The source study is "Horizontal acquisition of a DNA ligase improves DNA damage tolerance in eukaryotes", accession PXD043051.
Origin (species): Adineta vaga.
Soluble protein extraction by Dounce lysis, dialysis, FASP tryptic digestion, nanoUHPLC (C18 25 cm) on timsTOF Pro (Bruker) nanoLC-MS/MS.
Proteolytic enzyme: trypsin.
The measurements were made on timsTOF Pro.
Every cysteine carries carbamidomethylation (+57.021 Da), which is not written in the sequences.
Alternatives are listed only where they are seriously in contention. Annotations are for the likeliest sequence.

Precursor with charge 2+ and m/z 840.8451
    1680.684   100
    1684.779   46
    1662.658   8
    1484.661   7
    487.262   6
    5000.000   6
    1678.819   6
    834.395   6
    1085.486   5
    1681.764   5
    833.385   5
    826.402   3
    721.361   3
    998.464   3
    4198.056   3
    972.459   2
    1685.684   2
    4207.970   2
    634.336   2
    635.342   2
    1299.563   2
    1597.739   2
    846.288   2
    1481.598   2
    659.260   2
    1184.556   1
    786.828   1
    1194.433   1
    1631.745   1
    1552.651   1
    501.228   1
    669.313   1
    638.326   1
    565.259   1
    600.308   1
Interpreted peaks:
487.262 → y(5)
634.336 → y(6)
721.361 → y(7)
972.459 → y(9)
846.288 → b(7)
1194.433 → b(10)
1680.684 → p
Possible sequences:
#1 (+42.01)-SACTSCHNSFPAGSR (good)
Mods: acetylation on the N-terminus
Molecular formula: C66H101N23O25S2
Intensity explained: 48%
Backbone bonds with an ion: 5 of 14
Protein: LIM zinc-binding domain-containing protein (EDS130_LOCUS15641, A0A814HVL4)
Location: 2-16
Measured neutral mass: 1679.676 Da